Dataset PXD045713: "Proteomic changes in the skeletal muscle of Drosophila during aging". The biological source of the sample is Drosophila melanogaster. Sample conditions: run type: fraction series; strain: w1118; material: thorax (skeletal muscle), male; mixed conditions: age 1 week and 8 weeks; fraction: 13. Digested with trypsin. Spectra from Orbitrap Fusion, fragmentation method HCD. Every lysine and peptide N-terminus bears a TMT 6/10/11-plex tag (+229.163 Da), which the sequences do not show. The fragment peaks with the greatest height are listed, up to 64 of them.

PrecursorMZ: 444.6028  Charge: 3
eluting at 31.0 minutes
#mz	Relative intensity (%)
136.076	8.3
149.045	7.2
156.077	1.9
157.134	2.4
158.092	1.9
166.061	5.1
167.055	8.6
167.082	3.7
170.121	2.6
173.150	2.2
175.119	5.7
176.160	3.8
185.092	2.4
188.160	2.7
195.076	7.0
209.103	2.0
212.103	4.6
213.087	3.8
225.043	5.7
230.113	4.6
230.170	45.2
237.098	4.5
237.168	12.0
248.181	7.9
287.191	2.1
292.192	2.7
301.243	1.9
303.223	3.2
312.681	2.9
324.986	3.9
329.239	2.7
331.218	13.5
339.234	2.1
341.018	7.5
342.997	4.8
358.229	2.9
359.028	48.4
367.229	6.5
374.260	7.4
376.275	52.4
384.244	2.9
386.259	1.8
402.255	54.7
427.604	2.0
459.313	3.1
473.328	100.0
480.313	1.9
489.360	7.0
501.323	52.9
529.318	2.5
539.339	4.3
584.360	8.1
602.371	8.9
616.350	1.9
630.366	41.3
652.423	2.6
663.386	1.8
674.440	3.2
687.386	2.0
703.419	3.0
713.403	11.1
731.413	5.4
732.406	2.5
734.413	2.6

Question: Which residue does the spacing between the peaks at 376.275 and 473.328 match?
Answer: The gap comes to 97.053. The residue that fits is proline (P), residue mass 97.053.

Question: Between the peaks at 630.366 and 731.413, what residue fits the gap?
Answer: The spacing comes out at 101.047. That corresponds to threonine (T), residue mass 101.048.

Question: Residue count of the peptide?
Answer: A total of 8 residues.

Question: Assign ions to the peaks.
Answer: int(TQ-H2O) (212.103), int(TQ) (230.113), cleaved tag (230.170), y2++ (237.168), a1+ (303.223), b1+ (331.218), a2+ (374.260), y1+ (376.275), b2-H2O+ (384.244), b2+ (402.255), y2+ (473.328), b3+ (501.323), y3-NH3+ (584.360), a4+ (602.371), b4+ (630.366), a5+ (703.419), b5-H2O+ (713.403), b5+ (731.413)

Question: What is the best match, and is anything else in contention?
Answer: TAVETQPK
Posterior probability: 99%
Not ruled out: n/a

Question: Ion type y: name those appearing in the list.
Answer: y1 and y2.

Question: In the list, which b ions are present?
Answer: b1, b2, b3, b4 and b5.